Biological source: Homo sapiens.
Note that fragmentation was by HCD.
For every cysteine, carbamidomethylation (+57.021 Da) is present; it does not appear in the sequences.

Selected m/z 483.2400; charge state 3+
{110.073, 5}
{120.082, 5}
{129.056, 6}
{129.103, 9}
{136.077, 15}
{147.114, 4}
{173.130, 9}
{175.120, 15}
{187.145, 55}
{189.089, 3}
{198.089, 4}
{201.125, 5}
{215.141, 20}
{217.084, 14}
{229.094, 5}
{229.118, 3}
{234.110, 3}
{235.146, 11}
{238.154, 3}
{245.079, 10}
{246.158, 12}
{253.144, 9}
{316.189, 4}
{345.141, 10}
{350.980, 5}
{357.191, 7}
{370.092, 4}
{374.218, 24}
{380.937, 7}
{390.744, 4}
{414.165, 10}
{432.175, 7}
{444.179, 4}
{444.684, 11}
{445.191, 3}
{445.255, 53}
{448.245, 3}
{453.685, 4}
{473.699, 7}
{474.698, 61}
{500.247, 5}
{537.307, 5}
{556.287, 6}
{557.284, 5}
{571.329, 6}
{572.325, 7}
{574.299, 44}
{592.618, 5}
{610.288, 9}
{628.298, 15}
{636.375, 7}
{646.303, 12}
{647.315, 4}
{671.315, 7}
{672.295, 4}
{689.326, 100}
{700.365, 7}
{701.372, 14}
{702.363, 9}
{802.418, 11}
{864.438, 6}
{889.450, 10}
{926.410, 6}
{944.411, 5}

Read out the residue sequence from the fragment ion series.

The precursor m/z of 483.2400 at charge 3+ translates to a neutral mass of 1446.698 Da.

y-ion series, C-terminus onward, starting at 19.018 (water plus a proton):
y1 175.120: +156.102 = R
y2 246.158: +71.038 = A
y3 374.218: +128.060 = Q
y4 445.255: +71.037 = A
y5 574.299: +129.044 = E
y6 689.326: +115.027 = D
y7 802.418: +113.092 = L/I
y8 889.450: +87.032 = S
From: last y ion; to: whole peptide (MH+); difference: 558.26 = residues left unassigned

Reading from the N-terminal end, the b series starts at a proton (1.007):
b2 215.141: +214.134 = possibly L/I + T
b3 316.189: +101.048 = T
b ion 646.303: +330.114 = residues left unassigned

Joining the ladders at b 316.189 and y 889.450: 243.07 = possibly D + Q, or E + N

These singly charged ions give only part of the sequence: <214.134>T<243.07>SLDEAQAR. L is written for L/I.

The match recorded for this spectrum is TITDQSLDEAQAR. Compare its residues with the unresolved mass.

214.134 = TI (calculated 214.132)
243.07 = DQ (calculated 243.086)
Total: 1446.695 Da calculated, 1446.698 Da from the precursor.

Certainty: near certain, 99%
Peak labels: [(689.326, "y6"), (187.145, "a2"), (445.255, "y4"), (574.299, "y5"), (374.218, "y3"), (215.141, "b2"), (628.298, "b6-18"), (175.120, "y1"), (217.084, "int. TD"), (646.303, "b6"), (246.158, "y2"), (802.418, "y7"), (245.079, "int. DE"), (889.450, "y8"), (345.141, "int. TDQ"), (173.130, "int. SL-28"), (671.315, "y6-18"), (357.191, "y3-17"), (432.175, "int. TDQS"), (556.287, "y5-18"), (500.247, "y9-18^2+"), (201.125, "int. SL"), (316.189, "b3"), (444.179, "int. DEAQ"), (672.295, "y6-17"), (229.118, "int. LD"), (189.089, "int. TD-28")]